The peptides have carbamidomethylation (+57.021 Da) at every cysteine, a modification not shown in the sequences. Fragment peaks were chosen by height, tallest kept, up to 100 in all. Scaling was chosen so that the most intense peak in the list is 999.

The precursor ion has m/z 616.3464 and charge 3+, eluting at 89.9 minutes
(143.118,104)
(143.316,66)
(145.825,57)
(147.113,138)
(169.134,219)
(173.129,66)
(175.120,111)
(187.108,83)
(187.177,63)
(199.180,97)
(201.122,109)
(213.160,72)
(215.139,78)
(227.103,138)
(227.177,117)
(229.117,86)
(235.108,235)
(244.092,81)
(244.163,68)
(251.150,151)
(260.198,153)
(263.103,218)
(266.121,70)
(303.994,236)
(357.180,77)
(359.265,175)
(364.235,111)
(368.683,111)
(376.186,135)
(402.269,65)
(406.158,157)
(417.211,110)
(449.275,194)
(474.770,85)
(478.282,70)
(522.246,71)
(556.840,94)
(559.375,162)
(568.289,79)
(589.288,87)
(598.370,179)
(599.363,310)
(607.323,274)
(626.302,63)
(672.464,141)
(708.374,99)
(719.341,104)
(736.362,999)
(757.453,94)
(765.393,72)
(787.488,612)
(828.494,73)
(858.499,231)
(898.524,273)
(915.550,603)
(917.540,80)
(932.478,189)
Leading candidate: LHLNEEPVQDLSIVLK
Match probability: 99%
Modifications: none | Precursor error: -1.4 ppm | Matched intensity: 57% | Bonds covered: 13 of 15 | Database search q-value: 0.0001 | Protein's organism: Bos taurus | Measured neutral mass: 1846.017 Da | Residues the ladder does not order: L1-H2, S12-I13
Annotated peaks:
  147.113 y1
  260.198 y2
  359.265 y3
  559.375 y5
  672.464 y6
  787.488 y7
  915.550 y8
  251.150 b2
  364.235 b3
  478.282 b4
  607.323 b5
  736.362 b6
  368.683 b6++
  417.211 b7++
  932.478 b8
  898.524 y8-NH3
  449.275 y8-H2O++
  719.341 b6-NH3
  173.129 internal LS-CO
  201.122 internal LS
  213.160 internal IV
  227.103 internal EP
  229.117 internal DL
  244.092 internal NE

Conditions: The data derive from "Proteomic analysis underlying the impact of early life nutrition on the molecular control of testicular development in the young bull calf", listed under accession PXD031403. Taxonomy: Bos taurus. Recorded for this sample: material: testes parenchyma. enzyme=trypsin. MS/MS on Q Exactive, fragmentation by HCD.